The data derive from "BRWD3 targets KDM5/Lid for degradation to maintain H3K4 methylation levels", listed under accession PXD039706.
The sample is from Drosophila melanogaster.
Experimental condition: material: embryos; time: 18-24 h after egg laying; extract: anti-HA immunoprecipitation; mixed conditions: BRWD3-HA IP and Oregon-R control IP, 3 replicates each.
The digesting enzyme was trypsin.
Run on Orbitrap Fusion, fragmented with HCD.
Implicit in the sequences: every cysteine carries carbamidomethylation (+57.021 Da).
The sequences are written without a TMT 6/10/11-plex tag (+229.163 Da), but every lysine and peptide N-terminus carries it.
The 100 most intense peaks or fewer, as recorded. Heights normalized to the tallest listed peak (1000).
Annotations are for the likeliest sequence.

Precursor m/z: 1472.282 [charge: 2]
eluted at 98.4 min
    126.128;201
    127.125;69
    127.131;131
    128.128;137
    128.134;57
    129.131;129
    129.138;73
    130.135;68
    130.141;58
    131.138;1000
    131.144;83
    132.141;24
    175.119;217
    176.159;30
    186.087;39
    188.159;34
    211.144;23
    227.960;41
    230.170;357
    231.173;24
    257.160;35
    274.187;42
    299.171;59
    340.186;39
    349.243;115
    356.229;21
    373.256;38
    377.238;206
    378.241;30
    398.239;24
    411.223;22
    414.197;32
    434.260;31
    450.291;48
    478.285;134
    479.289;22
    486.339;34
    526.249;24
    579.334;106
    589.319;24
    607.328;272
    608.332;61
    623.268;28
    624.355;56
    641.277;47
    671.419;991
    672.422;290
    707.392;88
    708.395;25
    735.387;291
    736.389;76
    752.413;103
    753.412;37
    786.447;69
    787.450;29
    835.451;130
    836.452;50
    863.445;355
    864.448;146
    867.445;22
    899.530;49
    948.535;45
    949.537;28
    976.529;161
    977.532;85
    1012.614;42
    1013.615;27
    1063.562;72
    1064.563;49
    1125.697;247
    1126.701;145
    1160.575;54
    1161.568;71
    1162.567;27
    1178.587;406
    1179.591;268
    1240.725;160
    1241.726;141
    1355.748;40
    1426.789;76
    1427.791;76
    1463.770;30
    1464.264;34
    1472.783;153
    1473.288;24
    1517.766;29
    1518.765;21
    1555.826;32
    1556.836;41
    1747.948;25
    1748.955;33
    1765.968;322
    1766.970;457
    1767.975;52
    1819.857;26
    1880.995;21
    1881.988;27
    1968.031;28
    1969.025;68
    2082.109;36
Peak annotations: 175.119 is y1, 274.187 is y2, 373.256 is y3, 486.339 is y4, 671.419 is y6, 786.447 is y7, 899.530 is y8, 1012.614 is y9, 1125.697 is y10, 1240.725 is y11, 1355.748 is y12, 1426.789 is y13, 1555.826 is y14, 1765.968 is y16, 1880.995 is y17, 1968.031 is y18, 377.238 is b1, 478.285 is b2, 607.328 is b3, 735.387 is b4, 863.445 is b5, 976.529 is b6, 1063.562 is b7, 1178.587 is b8, 1517.766 is b11, 257.160 is y2-NH3, 356.229 is y3-NH3, 1747.948 is y16-H2O, 1748.955 is y16-NH3, 589.319 is b3-H2O, 1160.575 is b8-H2O, 1161.568 is b8-NH3, 349.243 is a1, 450.291 is a2, 579.334 is a3, 707.392 is a4, 835.451 is a5, 948.535 is a6, 1463.770 is p-NH3 2+, 186.087 is int(GQ), 211.144 is int(PL), 299.171 is int(GQL), 340.186 is int(PLE), 398.239 is int(GQLV), 411.223 is int(PLEA), 414.197 is int(LDGQ), 526.249 is int(PLEAD), 641.277 is int(PLEADD), 230.170 is tag ion, 126.128 is tag reporter, 127.125 is tag reporter, 127.131 is tag reporter, 128.128 is tag reporter, 128.134 is tag reporter, 129.131 is tag reporter, 129.138 is tag reporter, 130.135 is tag reporter, 130.141 is tag reporter, 131.138 is tag reporter, 131.144 is tag reporter, 132.141 is tag reporter isotope, 231.173 is tag ion isotope, 378.241 is b1 isotope, 479.289 is b2 isotope, 608.332 is b3 isotope, 672.422 is y6 isotope, 708.395 is a4 isotope, 736.389 is b4 isotope, 787.450 is y7 isotope, 836.452 is a5 isotope, 864.448 is b5 isotope, 949.537 is a6 isotope, 977.532 is b6 isotope, 1013.615 is y9 isotope, 1064.563 is b7 isotope, 1126.701 is y10 isotope, 1162.567 is b8-NH3 isotope, 1179.591 is b8 isotope, 1241.726 is y11 isotope, 1427.791 is y13 isotope, 1464.264 is p-NH3 2+ isotope, 1518.765 is b11 isotope, 1556.836 is y14 isotope, 1766.970 is y16 isotope, 1767.975 is y16 2nd isotope, 1881.988 is y17 isotope
ID: FTEQQLSDPLEADDLLLDGQLVVR
ID confidence: very strong, 99%
Could also be: none close
Elemental formula: C127[13C]4H212N31[15N]O44
Matched intensity: 94%
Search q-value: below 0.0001
Source protein: EG:8D8.1 protein (fs(1)N, O76904)
Protein's organism: Drosophila melanogaster